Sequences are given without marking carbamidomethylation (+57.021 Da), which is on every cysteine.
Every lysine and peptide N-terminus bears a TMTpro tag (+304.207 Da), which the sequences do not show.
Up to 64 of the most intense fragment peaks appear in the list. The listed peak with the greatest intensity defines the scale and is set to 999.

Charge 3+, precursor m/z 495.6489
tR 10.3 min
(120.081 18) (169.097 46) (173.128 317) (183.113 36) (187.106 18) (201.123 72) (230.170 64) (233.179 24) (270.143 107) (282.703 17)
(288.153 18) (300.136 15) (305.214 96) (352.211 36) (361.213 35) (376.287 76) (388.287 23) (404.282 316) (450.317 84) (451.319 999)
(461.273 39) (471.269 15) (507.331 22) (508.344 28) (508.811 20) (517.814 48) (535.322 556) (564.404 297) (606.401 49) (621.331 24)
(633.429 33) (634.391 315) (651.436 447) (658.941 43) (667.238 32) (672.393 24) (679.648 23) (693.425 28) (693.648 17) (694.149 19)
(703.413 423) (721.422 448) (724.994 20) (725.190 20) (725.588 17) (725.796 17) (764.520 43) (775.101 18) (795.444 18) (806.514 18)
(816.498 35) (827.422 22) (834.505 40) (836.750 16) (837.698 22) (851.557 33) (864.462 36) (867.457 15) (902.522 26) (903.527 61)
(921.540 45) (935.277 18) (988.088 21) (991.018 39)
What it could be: {"VMVSISLK": 0.99}
Precursor mass error: -3.0 ppm
Backbone bonds with an ion: 7 of 7
Organism: Homo sapiens
Residues whose order the peaks leave open: none
Fragment assignments: VS-H2O internal = 169.097 | SI-CO internal = 173.128 | SI-H2O internal = 183.113 | VS internal = 187.106 | SI internal = 201.123 | SIS-H2O internal = 270.143 | y2++ = 282.703 | SIS internal = 288.153 | intact tag = 305.214 | a1+ = 376.287 | b1+ = 404.282 | y1+ = 451.319 | a2+ = 507.331 | b2+ = 535.322 | y2+ = 564.404 | a3+ = 606.401 | y3-H2O+ = 633.429 | b3+ = 634.391 | y3+ = 651.436 | a4+ = 693.425 | b4-H2O+ = 703.413 | b4+ = 721.422 | y4+ = 764.520 | a5+ = 806.514 | b5-H2O+ = 816.498 | b5+ = 834.505 | y5+ = 851.557 | b6-H2O+ = 903.527 | b6+ = 921.540

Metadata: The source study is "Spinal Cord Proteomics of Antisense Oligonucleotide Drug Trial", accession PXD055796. This one is from Homo sapiens. Proteolytic enzyme: trypsin. The spectra come from Orbitrap Astral, and fragmentation was by HCD.